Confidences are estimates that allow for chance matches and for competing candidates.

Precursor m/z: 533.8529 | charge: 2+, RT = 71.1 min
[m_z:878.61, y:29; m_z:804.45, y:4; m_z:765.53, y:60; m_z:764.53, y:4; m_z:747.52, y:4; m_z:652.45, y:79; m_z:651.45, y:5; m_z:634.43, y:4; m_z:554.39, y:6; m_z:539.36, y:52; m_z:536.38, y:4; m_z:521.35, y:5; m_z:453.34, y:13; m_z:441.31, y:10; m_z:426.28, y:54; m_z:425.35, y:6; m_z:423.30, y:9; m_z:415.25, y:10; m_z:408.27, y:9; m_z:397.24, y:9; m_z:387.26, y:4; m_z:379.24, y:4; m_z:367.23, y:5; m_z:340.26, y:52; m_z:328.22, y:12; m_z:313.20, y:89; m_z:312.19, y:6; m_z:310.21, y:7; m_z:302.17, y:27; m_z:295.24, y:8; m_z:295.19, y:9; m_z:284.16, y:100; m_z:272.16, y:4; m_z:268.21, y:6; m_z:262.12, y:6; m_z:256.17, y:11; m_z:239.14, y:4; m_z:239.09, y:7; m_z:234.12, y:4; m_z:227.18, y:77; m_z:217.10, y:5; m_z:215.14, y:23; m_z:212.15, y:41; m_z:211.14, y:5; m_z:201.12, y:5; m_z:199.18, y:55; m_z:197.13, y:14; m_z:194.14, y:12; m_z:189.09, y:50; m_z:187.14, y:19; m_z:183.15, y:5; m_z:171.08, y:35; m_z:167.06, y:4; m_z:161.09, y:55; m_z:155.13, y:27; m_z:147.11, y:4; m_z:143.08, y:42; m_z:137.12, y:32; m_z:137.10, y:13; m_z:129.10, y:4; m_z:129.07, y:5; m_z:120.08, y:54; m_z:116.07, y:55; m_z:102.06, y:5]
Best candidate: STLLLLLTGK[Label:13C(6)15N(2)]
Match probability: 99%
Modified residues: a heavy SILAC label on K10 | Elemental formula: C43[13C]6H91N9[15N]2O14 | Calculated monoisotopic mass: 1065.6889 Da | Error: +2.2 ppm | Share of listed intensity explained: 78% | Cleavages seen: 8 of 9 | Protein match: ATP-binding cassette sub-family F member 1 (ABCF1, Q8NE71) | Protein positions: 665-674 | Measured neutral mass: 1065.691 Da | Order not fixed by the main ion series: S1-T2
Peak labels:
155.13	y1 +K[Label:13C(6)15N(2)]
212.15	y2 +G
313.20	y3 +T
426.28	y4 +L
539.36	y5 +L
652.45	y6 +L
765.53	y7 +L
878.61	y8 +L
189.09	b2 +ST
302.17	b3 +L
415.25	b4 +L
137.12	y1-H2O
194.14	y2-H2O
295.19	y3-H2O
408.27	y4-H2O
521.35	y5-H2O
634.43	y6-H2O
747.52	y7-H2O
171.08	b2-H2O
284.16	b3-H2O
397.24	b4-H2O
161.09	a2
387.26	a4
187.14	internal-TL-CO
197.13	internal-TL-H2O
199.18	internal-LL-CO
215.14	internal-TL
227.18	internal-LL
272.16	internal-LTG
310.21	internal-TLL-H2O
328.22	internal-TLL
340.26	internal-LLL
441.31	internal-TLLL
453.34	internal-LLLL

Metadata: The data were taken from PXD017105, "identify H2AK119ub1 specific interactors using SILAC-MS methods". The sample was sourced from Homo sapiens. Conditions of this sample: strain: HEK293T; material: nuclear extract pull-down; extract: mononucleosome pull-down, in-gel digest; bait: H2AK119ub1 mononucleosome and unmodified H2A mononucleosome mixed. Cleavage enzyme: trypsin. Peptides were fragmented with HCD and the spectra were recorded on Q Exactive.